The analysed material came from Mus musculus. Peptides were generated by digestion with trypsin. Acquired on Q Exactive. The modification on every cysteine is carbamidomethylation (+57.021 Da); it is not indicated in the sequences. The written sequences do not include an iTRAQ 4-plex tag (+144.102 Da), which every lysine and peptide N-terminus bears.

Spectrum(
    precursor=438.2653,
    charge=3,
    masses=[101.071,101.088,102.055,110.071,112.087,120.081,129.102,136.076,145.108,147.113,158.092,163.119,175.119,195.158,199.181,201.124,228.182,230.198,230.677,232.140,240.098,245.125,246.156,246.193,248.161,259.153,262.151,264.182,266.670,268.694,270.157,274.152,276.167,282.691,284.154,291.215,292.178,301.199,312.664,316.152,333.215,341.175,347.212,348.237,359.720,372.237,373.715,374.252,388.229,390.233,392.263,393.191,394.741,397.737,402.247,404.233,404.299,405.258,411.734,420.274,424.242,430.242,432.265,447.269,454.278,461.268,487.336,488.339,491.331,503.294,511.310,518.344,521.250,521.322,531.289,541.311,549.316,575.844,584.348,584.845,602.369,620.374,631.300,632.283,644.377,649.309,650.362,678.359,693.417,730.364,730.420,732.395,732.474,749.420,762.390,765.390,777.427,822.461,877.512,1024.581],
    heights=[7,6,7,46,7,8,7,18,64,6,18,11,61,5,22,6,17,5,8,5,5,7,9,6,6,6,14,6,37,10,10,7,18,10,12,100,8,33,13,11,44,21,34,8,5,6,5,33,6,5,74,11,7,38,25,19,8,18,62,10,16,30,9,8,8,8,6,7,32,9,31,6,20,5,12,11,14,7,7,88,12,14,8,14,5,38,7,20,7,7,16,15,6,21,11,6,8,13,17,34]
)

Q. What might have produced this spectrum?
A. FKEEVTK
Confidence in the match: 0.99

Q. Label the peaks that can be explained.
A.
291.215	y1
392.263	y2
491.331	y3
620.374	y4
749.420	y5
511.310	y6++
292.178	b1
282.691	b2++
693.417	b3
347.212	b3++
822.461	b4
411.734	b4++
461.268	b5++
374.252	y2-H2O
602.369	y4-H2O
732.395	y5-NH3
264.182	a1
432.265	prec-H2O+++
531.289	internal-KEE
102.055	immonium E
120.081	immonium F
145.108	whole tag

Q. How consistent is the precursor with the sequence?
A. The deviation from the calculated m/z of 438.2661 is -1.8 ppm.

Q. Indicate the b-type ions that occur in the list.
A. b1, b2, b3, b4 and b5.